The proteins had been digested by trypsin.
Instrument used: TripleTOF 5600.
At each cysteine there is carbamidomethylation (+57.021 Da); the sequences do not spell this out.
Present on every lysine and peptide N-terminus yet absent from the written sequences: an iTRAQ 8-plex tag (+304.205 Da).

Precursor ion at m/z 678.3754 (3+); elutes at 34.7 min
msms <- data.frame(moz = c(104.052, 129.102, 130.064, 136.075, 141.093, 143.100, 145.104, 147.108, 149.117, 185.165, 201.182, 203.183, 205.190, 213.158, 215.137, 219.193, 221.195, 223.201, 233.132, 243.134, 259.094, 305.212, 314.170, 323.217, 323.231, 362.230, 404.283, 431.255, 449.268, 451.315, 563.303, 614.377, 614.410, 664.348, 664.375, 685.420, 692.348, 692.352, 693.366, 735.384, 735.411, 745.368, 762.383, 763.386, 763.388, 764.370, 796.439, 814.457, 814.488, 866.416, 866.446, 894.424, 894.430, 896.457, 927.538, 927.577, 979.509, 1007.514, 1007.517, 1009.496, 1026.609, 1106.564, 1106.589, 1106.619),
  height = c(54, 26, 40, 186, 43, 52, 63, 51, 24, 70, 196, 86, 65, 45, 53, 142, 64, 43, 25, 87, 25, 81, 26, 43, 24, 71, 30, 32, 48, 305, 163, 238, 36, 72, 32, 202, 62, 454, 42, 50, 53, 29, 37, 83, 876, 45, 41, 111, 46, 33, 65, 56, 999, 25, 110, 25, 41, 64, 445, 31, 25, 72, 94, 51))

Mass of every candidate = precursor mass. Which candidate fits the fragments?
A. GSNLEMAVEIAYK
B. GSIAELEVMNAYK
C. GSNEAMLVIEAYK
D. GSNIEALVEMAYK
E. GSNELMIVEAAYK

Choice C (GSNEAMLVIEAYK).

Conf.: 0.99
Annotated peaks:
imm M: 104.052
imm Y: 136.075
internal-LV-CO: 185.165
internal-LV: 213.158
internal-IE-CO: 215.137
internal-IE: 243.134
whole tag: 305.212
internal-IEA: 314.170
b1: 362.230
b2-H2O: 431.255
b2: 449.268
y1: 451.315
b3: 563.303
y2: 614.377
y3: 685.420
b4: 692.352
b5-H2O: 745.368
b5: 763.388
y4-H2O: 796.439
y4: 814.457
b6: 894.430
y5: 927.538
b7: 1007.514
y6: 1026.609
b8: 1106.589